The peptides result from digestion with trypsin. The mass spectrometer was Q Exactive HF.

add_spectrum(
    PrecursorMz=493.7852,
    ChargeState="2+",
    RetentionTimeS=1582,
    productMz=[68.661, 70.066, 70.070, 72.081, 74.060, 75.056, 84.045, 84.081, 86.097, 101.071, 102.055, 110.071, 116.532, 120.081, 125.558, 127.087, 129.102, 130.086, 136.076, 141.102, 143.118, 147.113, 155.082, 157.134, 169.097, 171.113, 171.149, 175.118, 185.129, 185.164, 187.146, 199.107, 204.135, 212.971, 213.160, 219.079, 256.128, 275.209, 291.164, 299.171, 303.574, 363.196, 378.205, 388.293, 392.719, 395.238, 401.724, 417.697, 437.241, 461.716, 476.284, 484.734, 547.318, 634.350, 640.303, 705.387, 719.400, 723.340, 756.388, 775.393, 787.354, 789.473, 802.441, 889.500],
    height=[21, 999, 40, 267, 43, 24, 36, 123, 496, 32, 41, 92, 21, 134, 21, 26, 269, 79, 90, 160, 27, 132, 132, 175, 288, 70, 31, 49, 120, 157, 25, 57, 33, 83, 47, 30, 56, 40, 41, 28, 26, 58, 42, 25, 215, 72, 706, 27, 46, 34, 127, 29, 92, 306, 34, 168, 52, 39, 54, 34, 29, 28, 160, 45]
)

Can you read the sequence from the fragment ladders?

Precursor m/z = 493.7852, charge = 2+, neutral mass = 985.556 Da.

For the y series, read from the C-terminus and start from water plus a proton (19.018):
y1 175.118: +156.100 = R
y3 363.196: +188.078 = a gap that may be G + M, or S + T (this step gives no order)
y4 476.284: +113.088 = L/I
y5 547.318: +71.034 = A
y6 634.350: +87.032 = S
y7 705.387: +71.037 = A
y8 802.441: +97.054 = P
Difference between MH+ and the last y ion: 184.12 = a gap that may be A + L/I (this step gives no order)

So far the sequence reads {184.12}PASAL{188.078}R, with masses in place of the unread parts. L is written for L/I.

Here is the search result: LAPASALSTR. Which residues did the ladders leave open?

LA accounts for the 184.12 gap (calc. 184.121).
ST accounts for the 188.078 gap (calc. 188.080).
Total: 985.556 Da calculated, 985.556 Da from the precursor.

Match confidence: 0.99
Peak annotations: 70.066 imm P | 74.060 imm T | 86.097 imm L/I | 141.102 int(AP-28) | 157.134 a2 | 169.097 int(AP) | 175.118 y1 | 185.129 b2 | 256.128 int(PAS) | 363.196 y3 | 392.719 y8-18^2+ | 401.724 y8^2+ | 437.241 y9^2+ | 476.284 y4 | 547.318 y5 | 634.350 y6 | 705.387 y7 | 802.441 y8